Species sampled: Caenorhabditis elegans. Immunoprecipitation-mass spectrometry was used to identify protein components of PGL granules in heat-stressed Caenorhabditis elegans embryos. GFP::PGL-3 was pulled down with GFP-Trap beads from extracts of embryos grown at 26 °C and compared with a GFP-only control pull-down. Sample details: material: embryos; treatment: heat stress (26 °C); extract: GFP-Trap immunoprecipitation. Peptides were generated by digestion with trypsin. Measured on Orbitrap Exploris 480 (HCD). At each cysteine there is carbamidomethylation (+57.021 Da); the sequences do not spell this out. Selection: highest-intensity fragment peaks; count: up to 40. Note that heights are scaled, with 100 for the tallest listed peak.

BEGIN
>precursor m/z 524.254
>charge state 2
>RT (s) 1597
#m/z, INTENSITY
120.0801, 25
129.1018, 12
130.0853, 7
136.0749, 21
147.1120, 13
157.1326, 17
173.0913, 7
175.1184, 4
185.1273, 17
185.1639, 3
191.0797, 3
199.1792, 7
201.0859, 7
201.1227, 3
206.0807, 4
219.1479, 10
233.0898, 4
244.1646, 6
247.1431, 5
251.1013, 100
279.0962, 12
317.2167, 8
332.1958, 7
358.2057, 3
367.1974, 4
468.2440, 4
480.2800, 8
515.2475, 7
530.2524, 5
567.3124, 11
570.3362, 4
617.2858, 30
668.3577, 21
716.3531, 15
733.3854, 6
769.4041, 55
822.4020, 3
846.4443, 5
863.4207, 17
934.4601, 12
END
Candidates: {"DYTTSYGLK": "99%"}
Molecular formula: C47H70N10O17; Calculated monoisotopic mass: 1046.4920 Da; Matched intensity: 54%; Bond coverage: 6 of 8; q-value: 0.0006; Source protein: Laminin-like protein epi-1 (epi-1, Q21313); Residues: 1669-1677; Taxon: Caenorhabditis elegans; Residues whose order the peaks leave open: D1-Y2, G7-L8
Peak annotations: 251.1013 a2+, 769.4041 y7+, 668.3577 y6+, 136.0749 Y immonium, 147.1120 y1+, 279.0962 b2+, 129.1018 y1-H2O+, 567.3124 y5+, 317.2167 y3+, 480.2800 y4+, 515.2475 precursor-H2O++, 130.0853 y1-NH3+